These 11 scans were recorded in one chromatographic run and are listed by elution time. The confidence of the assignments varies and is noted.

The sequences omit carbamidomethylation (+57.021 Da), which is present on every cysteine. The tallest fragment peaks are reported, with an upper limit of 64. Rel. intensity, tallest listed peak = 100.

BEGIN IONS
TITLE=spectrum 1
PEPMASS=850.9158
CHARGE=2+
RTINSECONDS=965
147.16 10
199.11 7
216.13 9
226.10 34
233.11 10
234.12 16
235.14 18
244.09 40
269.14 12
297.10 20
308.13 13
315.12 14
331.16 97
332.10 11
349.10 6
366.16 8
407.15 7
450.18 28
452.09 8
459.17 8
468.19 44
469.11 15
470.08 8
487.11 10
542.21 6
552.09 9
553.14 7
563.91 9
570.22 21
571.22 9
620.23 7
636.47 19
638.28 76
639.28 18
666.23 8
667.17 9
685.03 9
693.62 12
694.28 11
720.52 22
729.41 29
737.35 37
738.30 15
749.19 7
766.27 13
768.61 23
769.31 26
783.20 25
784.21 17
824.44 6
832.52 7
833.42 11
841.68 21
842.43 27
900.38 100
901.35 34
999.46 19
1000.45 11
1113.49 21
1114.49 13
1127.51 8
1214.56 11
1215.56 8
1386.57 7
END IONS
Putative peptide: no confident match
Neutral mass: 1699.817 Da

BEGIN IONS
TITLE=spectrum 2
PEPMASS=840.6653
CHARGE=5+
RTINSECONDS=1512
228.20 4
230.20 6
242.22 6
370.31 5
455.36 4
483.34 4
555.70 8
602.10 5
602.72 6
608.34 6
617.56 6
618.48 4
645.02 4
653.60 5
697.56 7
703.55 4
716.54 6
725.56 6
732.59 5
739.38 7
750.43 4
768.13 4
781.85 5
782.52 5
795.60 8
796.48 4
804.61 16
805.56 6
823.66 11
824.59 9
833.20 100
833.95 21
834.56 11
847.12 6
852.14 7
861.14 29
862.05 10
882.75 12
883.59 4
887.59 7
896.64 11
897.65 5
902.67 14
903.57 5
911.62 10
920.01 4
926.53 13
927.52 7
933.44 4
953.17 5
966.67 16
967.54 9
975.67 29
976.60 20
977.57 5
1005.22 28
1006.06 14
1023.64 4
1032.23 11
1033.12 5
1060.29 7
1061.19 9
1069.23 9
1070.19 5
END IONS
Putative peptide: no confident match
Neutral mass: 4198.290 Da

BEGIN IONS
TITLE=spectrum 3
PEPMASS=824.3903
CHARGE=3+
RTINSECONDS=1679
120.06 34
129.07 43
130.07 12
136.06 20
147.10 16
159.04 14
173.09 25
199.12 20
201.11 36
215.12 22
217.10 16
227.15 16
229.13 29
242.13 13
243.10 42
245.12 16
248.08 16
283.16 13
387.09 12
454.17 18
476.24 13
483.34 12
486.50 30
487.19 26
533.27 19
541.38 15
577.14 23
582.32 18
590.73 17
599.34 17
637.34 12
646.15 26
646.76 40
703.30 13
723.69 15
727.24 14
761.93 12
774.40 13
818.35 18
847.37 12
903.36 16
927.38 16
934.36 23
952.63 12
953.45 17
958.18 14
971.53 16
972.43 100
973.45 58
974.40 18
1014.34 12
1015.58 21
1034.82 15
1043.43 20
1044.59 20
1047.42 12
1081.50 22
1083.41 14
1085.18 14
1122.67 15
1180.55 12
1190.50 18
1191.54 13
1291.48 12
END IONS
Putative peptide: unknown
Neutral mass: 2470.149 Da

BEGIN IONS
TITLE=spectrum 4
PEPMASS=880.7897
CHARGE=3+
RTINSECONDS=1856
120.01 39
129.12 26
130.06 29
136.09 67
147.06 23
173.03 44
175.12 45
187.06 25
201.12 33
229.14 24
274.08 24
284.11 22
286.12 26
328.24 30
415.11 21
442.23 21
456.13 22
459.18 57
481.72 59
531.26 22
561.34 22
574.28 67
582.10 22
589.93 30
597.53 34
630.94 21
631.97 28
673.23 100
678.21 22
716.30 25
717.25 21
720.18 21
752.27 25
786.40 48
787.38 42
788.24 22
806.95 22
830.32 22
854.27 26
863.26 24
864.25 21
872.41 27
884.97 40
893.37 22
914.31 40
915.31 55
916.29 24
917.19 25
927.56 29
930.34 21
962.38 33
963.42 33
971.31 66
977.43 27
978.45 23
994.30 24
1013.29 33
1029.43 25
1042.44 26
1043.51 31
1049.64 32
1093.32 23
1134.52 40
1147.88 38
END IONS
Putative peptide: KHEALVSDLEAFGNTIQALQEQAK (very likely, 85%)
Precursor mass error: -3.1 ppm; Explained intensity: 20%; Backbone bonds with an ion: 8 of 23; Neutral mass: 2639.347 Da
Peak identities:
- y1, 147.06
- y6, 716.30
- y8, 915.31
- b6, 678.21
- b11^2, 597.53
- b15^2, 806.95
- b17^2, 927.56
- b21^2, 1147.88
- y1-H2O, 129.12
- y1-NH3, 130.06
- y3-H2O, 328.24
- b5-H2O, 561.34
- F immonium, 120.01
- y8 iso1, 916.29

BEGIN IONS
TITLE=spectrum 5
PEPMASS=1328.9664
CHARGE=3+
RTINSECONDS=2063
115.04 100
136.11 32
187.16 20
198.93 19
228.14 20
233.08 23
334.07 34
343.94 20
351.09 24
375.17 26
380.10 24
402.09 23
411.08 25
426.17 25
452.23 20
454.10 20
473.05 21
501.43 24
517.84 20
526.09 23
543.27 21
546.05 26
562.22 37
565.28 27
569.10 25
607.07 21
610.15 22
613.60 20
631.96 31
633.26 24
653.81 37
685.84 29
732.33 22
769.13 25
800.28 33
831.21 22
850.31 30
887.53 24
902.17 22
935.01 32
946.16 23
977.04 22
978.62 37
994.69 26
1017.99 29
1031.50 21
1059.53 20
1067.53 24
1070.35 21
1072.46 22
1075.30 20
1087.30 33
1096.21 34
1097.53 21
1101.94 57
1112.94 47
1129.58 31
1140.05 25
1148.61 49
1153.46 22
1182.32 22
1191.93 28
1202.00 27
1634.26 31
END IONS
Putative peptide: unassigned
Neutral mass: 3983.877 Da

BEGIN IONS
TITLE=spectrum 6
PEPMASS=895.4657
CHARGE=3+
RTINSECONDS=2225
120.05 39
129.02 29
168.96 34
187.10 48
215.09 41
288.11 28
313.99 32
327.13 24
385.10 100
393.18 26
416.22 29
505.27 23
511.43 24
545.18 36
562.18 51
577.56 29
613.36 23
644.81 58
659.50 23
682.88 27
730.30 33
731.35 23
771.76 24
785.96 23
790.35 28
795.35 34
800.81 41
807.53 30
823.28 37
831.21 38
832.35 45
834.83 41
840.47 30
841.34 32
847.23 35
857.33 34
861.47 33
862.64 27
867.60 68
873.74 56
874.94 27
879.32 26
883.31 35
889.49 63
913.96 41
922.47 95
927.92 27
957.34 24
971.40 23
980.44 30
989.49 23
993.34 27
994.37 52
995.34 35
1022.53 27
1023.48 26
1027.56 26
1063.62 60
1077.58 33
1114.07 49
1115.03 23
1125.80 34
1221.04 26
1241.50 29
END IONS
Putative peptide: SGVTLTADLLLYTLDHNEDLDIPR (very likely, 90%)
Precursor mass error: +1.8 ppm; Explained intensity: 22%; Backbone bonds with an ion: 7 of 23; Neutral mass: 2683.375 Da
Peak identities:
- y3, 385.10
- y5, 613.36
- y13^2, 800.81
- y15^2, 913.96
- y18^2, 1063.62
- y19^2, 1114.07
- y21^2, 1221.04
- b4-H2O, 327.13
- b19-H2O^2, 1027.56
- y7 or y14^2, 857.33
- y8 or b10, 971.40
- precursor-H2O^3, 889.49

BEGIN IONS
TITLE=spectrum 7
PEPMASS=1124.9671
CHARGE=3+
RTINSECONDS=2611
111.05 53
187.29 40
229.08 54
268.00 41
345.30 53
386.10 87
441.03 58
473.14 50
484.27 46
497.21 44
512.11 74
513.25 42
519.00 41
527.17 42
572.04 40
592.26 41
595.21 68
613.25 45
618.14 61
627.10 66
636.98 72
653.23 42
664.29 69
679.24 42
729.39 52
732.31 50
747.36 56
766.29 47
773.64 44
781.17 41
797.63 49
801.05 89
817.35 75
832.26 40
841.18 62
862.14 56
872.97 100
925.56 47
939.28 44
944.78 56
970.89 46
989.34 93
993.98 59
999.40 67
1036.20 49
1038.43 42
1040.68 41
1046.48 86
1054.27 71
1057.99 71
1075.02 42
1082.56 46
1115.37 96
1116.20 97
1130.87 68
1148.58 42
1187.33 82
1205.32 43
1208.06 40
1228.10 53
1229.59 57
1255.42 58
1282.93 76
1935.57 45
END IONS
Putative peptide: unidentified
Neutral mass: 3371.879 Da

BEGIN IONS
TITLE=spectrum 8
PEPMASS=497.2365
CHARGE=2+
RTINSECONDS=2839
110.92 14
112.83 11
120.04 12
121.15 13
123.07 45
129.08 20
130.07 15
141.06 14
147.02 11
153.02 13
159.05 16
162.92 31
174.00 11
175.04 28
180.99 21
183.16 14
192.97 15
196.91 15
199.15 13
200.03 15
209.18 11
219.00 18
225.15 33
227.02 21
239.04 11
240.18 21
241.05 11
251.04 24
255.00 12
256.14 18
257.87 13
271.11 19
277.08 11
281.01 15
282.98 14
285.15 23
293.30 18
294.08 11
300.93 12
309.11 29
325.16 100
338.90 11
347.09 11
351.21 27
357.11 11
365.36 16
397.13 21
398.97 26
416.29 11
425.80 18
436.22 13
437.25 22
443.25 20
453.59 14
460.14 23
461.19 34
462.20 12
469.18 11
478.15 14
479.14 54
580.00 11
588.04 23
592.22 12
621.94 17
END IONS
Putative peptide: not identified
Neutral mass: 992.458 Da

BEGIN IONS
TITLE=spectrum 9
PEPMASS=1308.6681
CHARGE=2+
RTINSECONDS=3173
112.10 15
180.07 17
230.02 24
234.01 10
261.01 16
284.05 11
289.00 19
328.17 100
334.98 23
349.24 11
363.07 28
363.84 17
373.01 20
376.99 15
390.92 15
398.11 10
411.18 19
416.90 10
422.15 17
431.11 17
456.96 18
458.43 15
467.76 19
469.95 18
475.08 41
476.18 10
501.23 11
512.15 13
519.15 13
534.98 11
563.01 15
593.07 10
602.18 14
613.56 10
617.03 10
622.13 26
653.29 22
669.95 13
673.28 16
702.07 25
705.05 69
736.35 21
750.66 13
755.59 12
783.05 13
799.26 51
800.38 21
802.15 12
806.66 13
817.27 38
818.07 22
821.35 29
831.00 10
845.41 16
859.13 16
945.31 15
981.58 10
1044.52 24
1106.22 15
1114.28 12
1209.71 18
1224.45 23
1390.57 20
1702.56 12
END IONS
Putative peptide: unassigned
Neutral mass: 2615.322 Da

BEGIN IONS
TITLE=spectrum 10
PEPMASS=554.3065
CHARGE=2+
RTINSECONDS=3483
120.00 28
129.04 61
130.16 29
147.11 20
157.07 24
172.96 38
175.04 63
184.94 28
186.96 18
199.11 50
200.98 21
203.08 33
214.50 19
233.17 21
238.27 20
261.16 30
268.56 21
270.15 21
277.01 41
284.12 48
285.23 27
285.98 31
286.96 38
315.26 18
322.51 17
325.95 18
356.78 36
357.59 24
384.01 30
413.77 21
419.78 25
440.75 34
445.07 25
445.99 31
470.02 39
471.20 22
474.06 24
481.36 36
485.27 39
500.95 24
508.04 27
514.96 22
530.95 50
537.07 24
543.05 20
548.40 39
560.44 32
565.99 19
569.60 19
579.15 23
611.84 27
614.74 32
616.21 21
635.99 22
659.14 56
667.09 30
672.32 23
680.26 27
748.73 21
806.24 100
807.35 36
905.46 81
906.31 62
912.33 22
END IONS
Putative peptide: none found
Neutral mass: 1106.598 Da

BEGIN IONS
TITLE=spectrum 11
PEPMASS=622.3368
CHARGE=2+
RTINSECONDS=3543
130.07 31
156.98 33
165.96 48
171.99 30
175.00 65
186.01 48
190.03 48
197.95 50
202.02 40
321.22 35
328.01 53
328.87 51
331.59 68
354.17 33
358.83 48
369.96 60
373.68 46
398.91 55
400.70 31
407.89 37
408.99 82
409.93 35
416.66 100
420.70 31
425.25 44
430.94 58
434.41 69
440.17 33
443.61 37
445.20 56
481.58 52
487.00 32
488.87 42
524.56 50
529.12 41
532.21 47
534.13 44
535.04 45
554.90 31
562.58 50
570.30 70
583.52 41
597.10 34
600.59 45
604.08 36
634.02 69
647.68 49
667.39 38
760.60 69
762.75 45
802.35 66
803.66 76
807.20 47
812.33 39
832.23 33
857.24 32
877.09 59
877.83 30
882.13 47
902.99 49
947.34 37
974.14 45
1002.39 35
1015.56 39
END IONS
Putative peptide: no peptide assigned
Neutral mass: 1242.659 Da

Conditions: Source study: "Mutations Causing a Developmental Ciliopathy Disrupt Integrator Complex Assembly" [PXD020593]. Species listed for the study: Drosophila melanogaster and Homo sapiens. Experimental condition: strain: S2. Digest: trypsin. Acquisition instrument: Orbitrap Fusion. Fragment tolerance: 0.5 m/z.